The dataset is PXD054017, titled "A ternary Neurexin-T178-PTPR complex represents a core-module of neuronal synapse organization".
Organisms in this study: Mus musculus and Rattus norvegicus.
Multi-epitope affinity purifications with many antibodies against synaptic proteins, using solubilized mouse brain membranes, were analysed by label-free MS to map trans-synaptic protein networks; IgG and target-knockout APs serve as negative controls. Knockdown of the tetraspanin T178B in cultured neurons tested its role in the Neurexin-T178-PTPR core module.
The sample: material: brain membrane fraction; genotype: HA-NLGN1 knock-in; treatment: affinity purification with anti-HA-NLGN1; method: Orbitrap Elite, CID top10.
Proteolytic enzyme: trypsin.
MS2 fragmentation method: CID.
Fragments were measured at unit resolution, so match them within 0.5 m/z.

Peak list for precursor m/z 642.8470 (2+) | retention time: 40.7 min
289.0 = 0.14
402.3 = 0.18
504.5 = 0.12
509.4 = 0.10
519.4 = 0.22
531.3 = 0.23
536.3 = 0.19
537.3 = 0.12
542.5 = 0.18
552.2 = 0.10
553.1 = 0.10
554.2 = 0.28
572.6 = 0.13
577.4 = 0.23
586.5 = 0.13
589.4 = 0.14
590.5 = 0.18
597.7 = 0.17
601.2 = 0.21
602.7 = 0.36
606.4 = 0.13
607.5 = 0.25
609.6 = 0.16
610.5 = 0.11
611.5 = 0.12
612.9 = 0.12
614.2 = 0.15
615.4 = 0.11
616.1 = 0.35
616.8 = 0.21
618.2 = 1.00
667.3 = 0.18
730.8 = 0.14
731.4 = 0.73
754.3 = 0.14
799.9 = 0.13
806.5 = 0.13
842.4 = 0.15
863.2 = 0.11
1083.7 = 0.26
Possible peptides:
1) NSKIE[Dehydrated]ISELNR - 0.90
Formula: C54H93N17O19
Precursor error: -3.0 ppm
Bonds covered: 7 of 10
Protein match: Keratin, type II cytoskeletal 1 (KRT1, P04264)
Position in protein: 393-403
Order not fixed by the main ion series: N1-S2, K3-I4, N10-R11
Ion assignments:
ion	m/z
y(5)	618.2
y(6)	731.4
b(5)	554.2
y(9)	1083.7
y(4)	531.3
y(5)-17	601.2
b(5)-18	536.3
y(9)^2	542.5
y(3)	402.3
b(6)	667.3
y(7)	842.4
y(2)	289.0
b(7)	754.3